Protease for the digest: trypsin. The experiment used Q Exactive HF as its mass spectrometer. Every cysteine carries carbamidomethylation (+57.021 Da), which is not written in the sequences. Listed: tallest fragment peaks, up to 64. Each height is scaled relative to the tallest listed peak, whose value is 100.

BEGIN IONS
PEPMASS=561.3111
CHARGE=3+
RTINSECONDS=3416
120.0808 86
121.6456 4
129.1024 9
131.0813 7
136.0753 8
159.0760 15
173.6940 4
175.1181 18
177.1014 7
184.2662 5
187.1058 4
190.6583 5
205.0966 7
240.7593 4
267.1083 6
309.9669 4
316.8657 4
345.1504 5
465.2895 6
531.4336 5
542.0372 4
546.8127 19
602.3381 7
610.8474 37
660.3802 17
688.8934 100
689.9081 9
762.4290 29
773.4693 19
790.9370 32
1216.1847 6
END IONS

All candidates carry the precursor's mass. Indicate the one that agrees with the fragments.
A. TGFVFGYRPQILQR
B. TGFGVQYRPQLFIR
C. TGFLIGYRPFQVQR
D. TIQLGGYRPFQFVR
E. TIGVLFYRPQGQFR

The answer is TGFGVQYRPQLFIR, option B. Looking at matched b and y ions, we get 5 for A, 10 for B, 5 for C, 2 for D and 2 for E.

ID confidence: secure, 99%
Ion assignments: 120.0808 -> immonium F | 131.0813 -> a2 | 136.0753 -> immonium Y | 159.0760 -> b2 | 175.1181 -> y1 | 177.1014 -> internal GF-CO | 205.0966 -> internal GF | 345.1504 -> b4-H2O | 465.2895 -> y7^2 | 546.8127 -> y8^2 | 602.3381 -> y9-NH3^2 | 610.8474 -> y9^2 | 660.3802 -> y10^2 | 688.8934 -> y11^2 | 762.4290 -> y12^2 | 773.4693 -> y6 | 790.9370 -> y13^2